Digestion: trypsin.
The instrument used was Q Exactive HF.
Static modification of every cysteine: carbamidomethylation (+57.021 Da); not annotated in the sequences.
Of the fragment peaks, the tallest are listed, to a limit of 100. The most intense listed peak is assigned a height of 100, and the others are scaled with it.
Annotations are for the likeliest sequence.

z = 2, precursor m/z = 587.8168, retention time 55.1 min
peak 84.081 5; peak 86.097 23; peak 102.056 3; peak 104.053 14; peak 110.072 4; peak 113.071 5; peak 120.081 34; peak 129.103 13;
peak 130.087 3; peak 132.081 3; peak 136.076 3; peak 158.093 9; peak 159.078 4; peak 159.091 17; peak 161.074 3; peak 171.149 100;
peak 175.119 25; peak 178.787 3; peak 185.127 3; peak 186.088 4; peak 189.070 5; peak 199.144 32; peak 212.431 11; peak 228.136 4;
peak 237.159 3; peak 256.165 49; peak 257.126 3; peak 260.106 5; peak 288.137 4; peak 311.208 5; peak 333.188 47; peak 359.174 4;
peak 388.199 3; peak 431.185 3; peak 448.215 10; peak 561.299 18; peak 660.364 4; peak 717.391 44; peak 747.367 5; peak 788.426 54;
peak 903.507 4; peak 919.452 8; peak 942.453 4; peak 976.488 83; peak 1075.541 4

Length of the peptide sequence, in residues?
12 residues.

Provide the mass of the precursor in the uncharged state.
Take the m/z, subtract 1.00728, multiply what remains by 2, and you get 1173.619 Da.

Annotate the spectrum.
175.119 [y_1 +R] | 333.188 [y_3 +SA] | 448.215 [y_4 +D] | 561.299 [y_5 +L] | 660.364 [y_6 +V] | 717.391 [y_7 +G] | 788.426 [y_8 +A] | 976.488 [y_10 +GM] | 199.144 [b_2 +VV] | 256.165 [b_3 +G] | 158.093 [y_1-NH3] | 431.185 [y_4-NH3] | 171.149 [a_2] | 159.078 [int(SA)] | 161.074 [int(GM-CO)] | 189.070 [int(GM)] | 228.136 [int(AGV)] | 260.106 [int(GMA)] | 288.137 [int(VGM)] | 359.174 [int(VGMA)] | 86.097 [imm(L/I)] | 104.053 [imm(M)]

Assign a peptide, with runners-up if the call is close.
VVGMAGVLDSAR
Probability: 99%